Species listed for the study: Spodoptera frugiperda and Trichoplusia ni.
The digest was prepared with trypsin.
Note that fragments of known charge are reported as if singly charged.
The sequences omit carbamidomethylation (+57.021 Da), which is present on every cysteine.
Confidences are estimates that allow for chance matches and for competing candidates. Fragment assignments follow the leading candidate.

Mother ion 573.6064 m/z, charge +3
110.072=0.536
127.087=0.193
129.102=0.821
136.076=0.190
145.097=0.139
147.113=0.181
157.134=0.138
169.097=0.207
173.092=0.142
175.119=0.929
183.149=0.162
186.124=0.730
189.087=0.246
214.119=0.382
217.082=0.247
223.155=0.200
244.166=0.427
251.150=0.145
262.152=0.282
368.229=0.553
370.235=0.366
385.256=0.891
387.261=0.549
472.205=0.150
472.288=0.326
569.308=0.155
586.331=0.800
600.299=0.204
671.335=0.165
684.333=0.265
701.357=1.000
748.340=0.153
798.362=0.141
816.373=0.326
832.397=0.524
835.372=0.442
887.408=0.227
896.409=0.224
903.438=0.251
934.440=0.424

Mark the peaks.
y(1) = 175.119; y(3) = 385.256; y(4) = 472.288; y(5) = 586.331; y(6) = 701.357; y(7) = 832.397; y(8) = 903.438; b(2) = 217.082; b(3)²⁺ = 173.092; b(6) = 600.299; b(8) = 816.373; b(9) = 887.408; y(3)-NH3 = 368.229; y(5)-NH3 = 569.308; y(6)-NH3 = 684.333; b(8)-H2O = 798.362; a(2) = 189.087; int. PA = 169.097; int. PASSE = 472.205

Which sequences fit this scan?
SEKPASSEAMDNSPIR
Certainty: 99%